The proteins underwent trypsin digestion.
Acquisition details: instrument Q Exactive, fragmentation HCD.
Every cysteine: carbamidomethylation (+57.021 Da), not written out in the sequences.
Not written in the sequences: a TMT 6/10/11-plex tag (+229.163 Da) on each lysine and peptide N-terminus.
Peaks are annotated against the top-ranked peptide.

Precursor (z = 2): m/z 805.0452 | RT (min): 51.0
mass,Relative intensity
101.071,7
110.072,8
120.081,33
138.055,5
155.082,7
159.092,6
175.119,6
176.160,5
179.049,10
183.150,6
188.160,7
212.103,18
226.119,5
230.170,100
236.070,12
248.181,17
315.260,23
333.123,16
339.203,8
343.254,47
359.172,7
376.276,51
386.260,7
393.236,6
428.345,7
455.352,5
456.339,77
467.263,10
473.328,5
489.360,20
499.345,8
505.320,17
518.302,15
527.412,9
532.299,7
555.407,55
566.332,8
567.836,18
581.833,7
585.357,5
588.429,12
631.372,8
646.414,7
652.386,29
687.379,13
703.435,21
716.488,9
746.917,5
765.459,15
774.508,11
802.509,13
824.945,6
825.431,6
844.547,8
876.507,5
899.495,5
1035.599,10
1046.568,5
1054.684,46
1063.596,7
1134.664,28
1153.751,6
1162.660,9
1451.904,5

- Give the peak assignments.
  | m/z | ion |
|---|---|
| 376.276 | y1 +K |
| 489.360 | y2 +L |
| 588.429 | y3 +V |
| 716.488 | y4 +Q |
| 844.547 | y5 +Q |
| 1054.684 | y7 +PI |
| 1153.751 | y8 +V |
| 343.254 | b1 +I |
| 456.339 | b2 +L |
| 555.407 | b3 +V |
| 315.260 | a1 |
| 428.345 | a2 |
| 527.412 | a3 |
| 339.203 | int(PIQ) |
| 467.263 | int(PIQQ) |
| 566.332 | int(PIQQV) |
| 101.071 | immonium Q |
| 230.170 | intact tag |

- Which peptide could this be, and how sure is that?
  ILVPIQQVLK
Posterior probability: 0.99

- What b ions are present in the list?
  b1, b2 and b3.

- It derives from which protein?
  Heat shock 70 kDa protein 13 (HSPA13, P48723), residues 381 to 390.

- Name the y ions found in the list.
  y1, y2, y3, y4, y5, y7 and y8.

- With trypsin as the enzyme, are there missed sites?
  None present.